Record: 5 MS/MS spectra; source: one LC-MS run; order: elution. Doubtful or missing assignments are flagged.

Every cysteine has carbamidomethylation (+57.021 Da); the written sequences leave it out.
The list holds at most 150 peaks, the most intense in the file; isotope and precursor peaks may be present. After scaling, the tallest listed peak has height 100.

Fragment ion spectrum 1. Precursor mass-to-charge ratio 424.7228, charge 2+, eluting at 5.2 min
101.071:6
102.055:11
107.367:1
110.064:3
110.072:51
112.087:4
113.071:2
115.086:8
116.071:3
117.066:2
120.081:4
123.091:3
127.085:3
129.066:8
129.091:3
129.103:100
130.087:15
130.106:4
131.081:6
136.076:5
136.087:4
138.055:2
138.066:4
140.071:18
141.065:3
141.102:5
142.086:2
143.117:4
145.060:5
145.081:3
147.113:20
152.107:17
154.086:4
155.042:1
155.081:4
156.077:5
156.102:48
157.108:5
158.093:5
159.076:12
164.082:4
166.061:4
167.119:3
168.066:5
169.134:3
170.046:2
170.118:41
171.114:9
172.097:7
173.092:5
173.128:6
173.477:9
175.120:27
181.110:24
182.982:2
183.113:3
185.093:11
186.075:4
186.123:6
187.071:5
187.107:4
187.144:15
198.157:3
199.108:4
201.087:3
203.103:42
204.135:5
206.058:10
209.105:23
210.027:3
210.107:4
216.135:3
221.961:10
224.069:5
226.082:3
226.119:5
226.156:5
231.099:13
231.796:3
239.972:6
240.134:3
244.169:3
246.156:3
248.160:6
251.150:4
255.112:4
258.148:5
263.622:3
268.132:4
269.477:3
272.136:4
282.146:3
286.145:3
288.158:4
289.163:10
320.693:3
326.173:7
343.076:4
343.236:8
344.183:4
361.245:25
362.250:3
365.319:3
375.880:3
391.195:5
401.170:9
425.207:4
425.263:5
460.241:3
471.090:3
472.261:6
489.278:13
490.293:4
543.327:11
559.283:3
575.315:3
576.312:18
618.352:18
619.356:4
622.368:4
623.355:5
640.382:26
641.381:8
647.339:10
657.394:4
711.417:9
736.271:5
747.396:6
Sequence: TEGAEK(+86.04)K, 40%; or none of these, 60%
Precursor neutral mass: 847.431 Da
Annotated peaks: 102.055 (imm. E), 129.103 (y(1)-H2O), 130.087 (y(1)-NH3), 130.106 (y(1)-H2O isotope), 147.113 (y(1)), 203.103 (a(2)), 231.099 (b(2)), 343.236 (y(2)-H2O), 361.245 (y(2)), 362.250 (y(2) isotope), 490.293 (y(3)), 543.327 (y(4)-H2O), 618.352 (y(5)), 619.356 (y(5) isotope), 747.396 (y(6))

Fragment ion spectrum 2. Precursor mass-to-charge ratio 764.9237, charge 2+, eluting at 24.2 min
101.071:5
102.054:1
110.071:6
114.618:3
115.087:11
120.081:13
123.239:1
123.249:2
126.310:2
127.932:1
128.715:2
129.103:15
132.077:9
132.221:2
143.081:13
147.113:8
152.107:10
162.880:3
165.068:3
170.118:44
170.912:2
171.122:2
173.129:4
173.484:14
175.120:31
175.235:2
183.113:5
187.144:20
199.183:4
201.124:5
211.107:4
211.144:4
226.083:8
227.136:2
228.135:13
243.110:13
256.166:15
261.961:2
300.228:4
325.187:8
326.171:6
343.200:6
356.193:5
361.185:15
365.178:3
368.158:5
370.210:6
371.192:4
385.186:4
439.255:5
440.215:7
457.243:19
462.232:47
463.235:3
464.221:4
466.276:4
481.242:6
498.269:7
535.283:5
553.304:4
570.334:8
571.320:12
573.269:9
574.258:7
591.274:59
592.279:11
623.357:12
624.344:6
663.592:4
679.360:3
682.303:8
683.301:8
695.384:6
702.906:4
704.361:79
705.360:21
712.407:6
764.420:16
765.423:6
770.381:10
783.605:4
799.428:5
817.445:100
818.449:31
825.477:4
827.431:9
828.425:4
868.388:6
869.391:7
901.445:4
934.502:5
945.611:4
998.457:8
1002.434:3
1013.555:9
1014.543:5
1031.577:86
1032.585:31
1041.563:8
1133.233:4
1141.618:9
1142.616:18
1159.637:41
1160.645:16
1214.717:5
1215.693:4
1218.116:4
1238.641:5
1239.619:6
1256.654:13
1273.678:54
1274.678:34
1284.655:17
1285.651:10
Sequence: AAINQK(+86.04)LIETGER, 90%
Modified residues: hydroxyisobutyrylation on K6
Elemental formula: C65H113N19O23
Source protein: Transcription and mRNA export factor ENY2 (Eny2, Q9JIX0)
Species: Mus musculus
Precursor neutral mass: 1527.833 Da
Annotated peaks: 101.071 (imm. Q), 102.054 (imm. E), 115.087 (a(2)), 143.081 (b(2)), 175.120 (y(1)), 228.135 (int. IN), 243.110 (int. NQ), 256.166 (b(3)), 343.200 (int. QK(+86.04)), 356.193 (int. INQ), 361.185 (y(3)), 370.210 (b(4)), 457.243 (int. NQK(+86.04)), 462.232 (y(4)), 463.235 (y(4) isotope), 481.242 (b(5)-NH3), 498.269 (b(5)), 571.320 (y(9)-H2O++), 573.269 (y(5)-H2O), 591.274 (y(5)), 592.279 (y(5) isotope), 704.361 (y(6)), 705.360 (y(6) isotope), 712.407 (b(6)), 799.428 (y(7)-H2O), 817.445 (y(7)), 818.449 (y(7) isotope), 1014.543 (y(8)-NH3), 1031.577 (y(8)), 1032.585 (y(8) isotope), 1141.618 (y(9)-H2O), 1142.616 (y(9)-NH3), 1159.637 (y(9)), 1160.645 (y(9) isotope), 1256.654 (y(10)-NH3), 1273.678 (y(10)), 1274.678 (y(10) isotope)

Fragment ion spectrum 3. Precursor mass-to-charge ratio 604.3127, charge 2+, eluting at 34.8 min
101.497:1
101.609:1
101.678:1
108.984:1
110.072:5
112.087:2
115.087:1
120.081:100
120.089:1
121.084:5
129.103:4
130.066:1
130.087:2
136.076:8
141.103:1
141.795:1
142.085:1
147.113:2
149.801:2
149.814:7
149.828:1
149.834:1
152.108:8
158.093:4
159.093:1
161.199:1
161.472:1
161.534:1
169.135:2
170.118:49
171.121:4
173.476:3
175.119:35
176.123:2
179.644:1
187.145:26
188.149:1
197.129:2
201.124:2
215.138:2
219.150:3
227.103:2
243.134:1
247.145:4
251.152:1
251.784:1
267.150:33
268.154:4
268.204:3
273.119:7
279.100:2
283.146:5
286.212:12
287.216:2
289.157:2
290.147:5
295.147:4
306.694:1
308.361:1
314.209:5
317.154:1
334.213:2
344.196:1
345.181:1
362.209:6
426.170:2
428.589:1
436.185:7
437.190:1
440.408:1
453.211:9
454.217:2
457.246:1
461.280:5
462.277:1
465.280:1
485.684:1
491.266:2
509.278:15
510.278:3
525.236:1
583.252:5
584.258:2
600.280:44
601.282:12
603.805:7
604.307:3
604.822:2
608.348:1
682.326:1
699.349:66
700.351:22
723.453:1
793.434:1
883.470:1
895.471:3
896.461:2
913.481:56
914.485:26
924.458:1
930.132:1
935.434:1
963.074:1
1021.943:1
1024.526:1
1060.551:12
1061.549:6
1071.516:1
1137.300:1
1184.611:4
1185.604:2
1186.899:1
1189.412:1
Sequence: FFK(+86.04)VFYDR, 90%
Modified residues: hydroxyisobutyrylation on K3
Elemental formula: C61H82N12O14
Source protein: Inositol 1,4,5-trisphosphate-gated calcium channel ITPR1 (Itpr1, P11881)
Species: Mus musculus
Precursor neutral mass: 1206.611 Da
Annotated peaks: 112.087 (imm. R-NH3), 120.081 (imm. F), 121.084 (imm. F isotope), 136.076 (imm. Y), 158.093 (y(1)-NH3), 175.119 (y(1)), 176.123 (y(1) isotope), 219.150 (int. VF-CO), 247.145 (int. VF), 267.150 (a(2)), 268.154 (a(2) isotope), 273.119 (y(2)-NH3), 279.100 (int. YD), 286.212 (int. K(+86.04)V-CO), 287.216 (int. K(+86.04)V-CO isotope), 290.147 (y(2)), 295.147 (b(2)), 314.209 (int. K(+86.04)V), 334.213 (int. FK(+86.04)-CO), 362.209 (int. FK(+86.04)), 426.170 (int. FYD), 436.185 (y(3)-NH3), 437.190 (y(3)-NH3 isotope), 453.211 (y(3)), 454.217 (y(3) isotope), 457.246 (y(6)++), 461.280 (int. FK(+86.04)V), 491.266 (b(3)-H2O), 509.278 (b(3)), 510.278 (b(3) isotope), 525.236 (int. VFYD), 583.252 (y(4)-NH3), 584.258 (y(4)-NH3 isotope), 600.280 (y(4)), 601.282 (y(4) isotope), 608.348 (b(4)), 682.326 (y(5)-NH3), 699.349 (y(5)), 700.351 (y(5) isotope), 895.471 (y(6)-H2O), 896.461 (y(6)-NH3), 913.481 (y(6)), 914.485 (y(6) isotope), 1060.551 (y(7)), 1061.549 (y(7) isotope)

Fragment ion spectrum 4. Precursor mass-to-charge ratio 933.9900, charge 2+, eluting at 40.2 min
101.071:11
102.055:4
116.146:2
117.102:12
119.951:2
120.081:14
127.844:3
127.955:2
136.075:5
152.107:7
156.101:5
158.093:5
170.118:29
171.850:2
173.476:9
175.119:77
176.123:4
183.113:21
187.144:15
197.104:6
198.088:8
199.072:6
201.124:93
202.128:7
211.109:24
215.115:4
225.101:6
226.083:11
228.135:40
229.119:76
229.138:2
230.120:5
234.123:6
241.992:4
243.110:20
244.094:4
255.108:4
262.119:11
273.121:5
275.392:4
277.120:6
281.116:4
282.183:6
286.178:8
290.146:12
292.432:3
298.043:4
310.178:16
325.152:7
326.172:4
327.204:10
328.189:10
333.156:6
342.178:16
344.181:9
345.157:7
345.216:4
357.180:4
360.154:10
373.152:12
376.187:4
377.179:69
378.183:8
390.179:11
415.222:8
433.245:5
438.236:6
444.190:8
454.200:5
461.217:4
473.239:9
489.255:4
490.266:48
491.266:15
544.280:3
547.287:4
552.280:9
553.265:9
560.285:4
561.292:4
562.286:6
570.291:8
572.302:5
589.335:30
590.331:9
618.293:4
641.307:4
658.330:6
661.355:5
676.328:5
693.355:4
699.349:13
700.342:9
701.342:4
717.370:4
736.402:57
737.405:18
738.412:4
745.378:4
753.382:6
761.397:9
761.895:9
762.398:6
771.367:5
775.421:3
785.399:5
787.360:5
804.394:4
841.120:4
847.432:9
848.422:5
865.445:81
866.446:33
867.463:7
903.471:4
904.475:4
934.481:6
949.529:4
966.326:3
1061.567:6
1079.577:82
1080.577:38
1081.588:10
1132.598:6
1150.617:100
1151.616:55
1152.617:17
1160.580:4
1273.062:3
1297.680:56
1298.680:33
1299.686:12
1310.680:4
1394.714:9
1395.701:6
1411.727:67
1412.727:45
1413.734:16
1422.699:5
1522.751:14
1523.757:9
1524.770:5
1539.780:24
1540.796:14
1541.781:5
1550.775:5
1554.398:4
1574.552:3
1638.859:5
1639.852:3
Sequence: EVVQNFAK(+86.04)EFVISDR, 90%
Modified residues: hydroxyisobutyrylation on K8
Elemental formula: C84H131N21O27
Source protein: Coactosin-like protein (Cotl1, Q9CQI6)
Species: Mus musculus
Precursor neutral mass: 1865.965 Da
Annotated peaks: 101.071 (imm. Q), 102.055 (a(1)), 120.081 (imm. F), 158.093 (y(1)-NH3), 175.119 (y(1)), 176.123 (y(1) isotope), 201.124 (a(2)), 202.128 (a(2) isotope), 211.109 (b(2)-H2O), 215.115 (int. QN-CO), 228.135 (int. VQ), 229.119 (b(2)), 229.138 (int. VQ isotope), 230.120 (b(2) isotope), 234.123 (int. NF-CO), 243.110 (int. QN), 262.119 (int. NF), 273.121 (y(2)-NH3), 277.120 (int. EF), 286.178 (int. AK(+86.04)), 290.146 (y(2)), 310.178 (b(3)-H2O), 326.172 (int. K(+86.04)E-H2O), 327.204 (int. VVQ), 328.189 (b(3)), 333.156 (int. NFA), 342.178 (int. VQN), 344.181 (int. K(+86.04)E), 360.154 (y(3)-NH3), 376.187 (int. EFV), 377.179 (y(3)), 378.183 (y(3) isotope), 390.179 (int. QNF), 415.222 (int. AK(+86.04)E), 433.245 (int. FAK(+86.04)), 438.236 (b(4)-H2O), 461.217 (int. QNFA), 473.239 (y(4)-NH3), 490.266 (y(4)), 491.266 (y(4) isotope), 547.287 (int. NFAK(+86.04)), 552.280 (b(5)-H2O), 553.265 (b(5)-NH3), 562.286 (int. FAK(+86.04)E), 570.291 (b(5)), 572.302 (y(5)-NH3), 589.335 (y(5)), 699.349 (b(6)-H2O), 736.402 (y(6)), 737.405 (y(6) isotope), 738.412 (y(6) 2nd isotope), 761.397 (y(12)-H2O++), 761.895 (y(12)-H2O++ isotope), 762.398 (y(12)-H2O++ 2nd isotope), 771.367 (b(7)-NH3), 847.432 (y(7)-H2O), 848.422 (y(7)-NH3), 865.445 (y(7)), 866.446 (y(7) isotope), 1061.567 (y(8)-H2O), 1079.577 (y(8)), 1080.577 (y(8) isotope), 1081.588 (y(8) 2nd isotope), 1132.598 (y(9)-H2O), 1150.617 (y(9)), 1151.616 (y(9) isotope), 1152.617 (y(9) 2nd isotope), 1297.680 (y(10)), 1298.680 (y(10) isotope), 1299.686 (y(10) 2nd isotope), 1394.714 (y(11)-NH3), 1411.727 (y(11)), 1412.727 (y(11) isotope), 1413.734 (y(11) 2nd isotope), 1522.751 (y(12)-NH3), 1523.757 (y(12)-NH3 isotope), 1524.770 (y(12)-NH3 2nd isotope), 1539.780 (y(12)), 1540.796 (y(12) isotope), 1638.859 (y(13)), 1639.852 (y(13) isotope)

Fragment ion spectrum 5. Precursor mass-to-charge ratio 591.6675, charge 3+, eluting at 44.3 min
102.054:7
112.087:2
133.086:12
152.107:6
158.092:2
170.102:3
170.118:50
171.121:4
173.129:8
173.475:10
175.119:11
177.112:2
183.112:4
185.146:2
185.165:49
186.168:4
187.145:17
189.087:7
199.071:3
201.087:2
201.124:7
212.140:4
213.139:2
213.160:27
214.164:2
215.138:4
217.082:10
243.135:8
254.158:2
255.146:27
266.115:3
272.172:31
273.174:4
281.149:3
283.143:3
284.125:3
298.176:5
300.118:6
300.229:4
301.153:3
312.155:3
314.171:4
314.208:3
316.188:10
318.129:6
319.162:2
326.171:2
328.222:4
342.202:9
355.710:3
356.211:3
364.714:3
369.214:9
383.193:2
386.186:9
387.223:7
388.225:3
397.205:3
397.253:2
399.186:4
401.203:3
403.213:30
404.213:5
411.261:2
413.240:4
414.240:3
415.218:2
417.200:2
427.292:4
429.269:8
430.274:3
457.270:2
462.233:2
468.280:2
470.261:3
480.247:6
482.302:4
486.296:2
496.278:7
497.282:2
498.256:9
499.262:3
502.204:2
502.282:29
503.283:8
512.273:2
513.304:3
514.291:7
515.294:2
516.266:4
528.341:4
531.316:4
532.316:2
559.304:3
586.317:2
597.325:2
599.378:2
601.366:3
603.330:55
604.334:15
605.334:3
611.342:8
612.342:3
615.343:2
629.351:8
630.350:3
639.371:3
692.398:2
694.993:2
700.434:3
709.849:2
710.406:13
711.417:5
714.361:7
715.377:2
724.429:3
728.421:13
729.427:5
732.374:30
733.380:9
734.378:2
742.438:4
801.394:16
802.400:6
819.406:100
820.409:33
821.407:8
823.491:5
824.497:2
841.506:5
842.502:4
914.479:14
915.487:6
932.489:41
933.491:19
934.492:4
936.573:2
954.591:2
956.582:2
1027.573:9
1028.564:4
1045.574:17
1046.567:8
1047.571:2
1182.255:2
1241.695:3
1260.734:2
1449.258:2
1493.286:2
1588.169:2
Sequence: VLEATK(+86.04)LLSETVMPR, 90%
Modified residues: hydroxyisobutyrylation on K6
Elemental formula: C78H137N19O25S
Source protein: Catenin alpha-2 (Ctnna2, Q61301)
Species: Mus musculus
Precursor neutral mass: 1771.981 Da
Annotated peaks: 102.054 (imm. E), 112.087 (imm. R-NH3), 158.092 (y(1)-NH3), 173.129 (int. LS-CO), 175.119 (y(1)), 183.112 (int. LS-H2O), 185.165 (a(2)), 186.168 (a(2) isotope), 189.087 (int. SE-CO), 199.071 (int. SE-H2O), 201.087 (int. EA), 201.124 (int. LS), 213.160 (b(2)), 214.164 (b(2) isotope), 217.082 (int. SE), 243.135 (y(4)-NH3++), 255.146 (y(2)-NH3), 272.172 (y(2)), 273.174 (y(2) isotope), 298.176 (int. TK(+86.04)-H2O), 300.118 (int. SET-H2O), 300.229 (int. K(+86.04)L-CO), 314.171 (int. LEA), 314.208 (a(3)), 316.188 (int. TK(+86.04)), 318.129 (int. SET), 328.222 (int. K(+86.04)L), 342.202 (b(3)), 355.710 (b(6)-H2O++), 364.714 (b(6)++), 369.214 (int. ATK(+86.04)-H2O), 386.186 (y(3)-NH3), 387.223 (int. ATK(+86.04)), 388.225 (int. ATK(+86.04) isotope), 401.203 (y(7)-H2O++), 403.213 (y(3)), 404.213 (y(3) isotope), 411.261 (int. TK(+86.04)L-H2O), 413.240 (b(4)), 415.218 (int. LEAT), 417.200 (int. SETV), 429.269 (int. TK(+86.04)L), 430.274 (int. TK(+86.04)L isotope), 486.296 (a(5)), 496.278 (b(5)-H2O), 497.282 (b(5)-H2O isotope), 502.282 (y(4)), 503.283 (y(4) isotope), 514.291 (b(5)), 515.294 (b(5) isotope), 516.266 (int. EATK(+86.04)), 528.341 (int. K(+86.04)LLS), 603.330 (y(5)), 604.334 (y(5) isotope), 605.334 (y(5) 2nd isotope), 710.406 (b(6)-H2O), 714.361 (y(6)-H2O), 728.421 (b(6)), 729.427 (b(6) isotope), 732.374 (y(6)), 733.380 (y(6) isotope), 734.378 (y(6) 2nd isotope), 801.394 (y(7)-H2O), 802.400 (y(7)-H2O isotope), 819.406 (y(7)), 820.409 (y(7) isotope), 821.407 (y(7) 2nd isotope), 823.491 (b(7)-H2O), 824.497 (b(7)-H2O isotope), 841.506 (b(7)), 842.502 (b(7) isotope), 914.479 (y(8)-H2O), 915.487 (y(8)-H2O isotope), 932.489 (y(8)), 933.491 (y(8) isotope), 934.492 (y(8) 2nd isotope), 936.573 (b(8)-H2O), 954.591 (b(8)), 1027.573 (y(9)-H2O), 1045.574 (y(9)), 1241.695 (y(10)-H2O)

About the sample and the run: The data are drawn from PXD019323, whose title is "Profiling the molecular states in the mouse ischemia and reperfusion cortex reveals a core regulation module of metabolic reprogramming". The sample was obtained from Mus musculus. The study examines how lactate accumulating during the ischemia stage of ischemic stroke affects brain injury through protein lysine lactylation. Label-free proteome and lactylproteome profiling compared mouse ischemic cortex from sham mice, mice after 6 h ischemia, and mice after 1.5 h ischemia plus 24 h reperfusion, with three replicates per group. Enzymatic digestion was performed using trypsin. Note that the data were acquired on Q Exactive Plus with HCD fragmentation.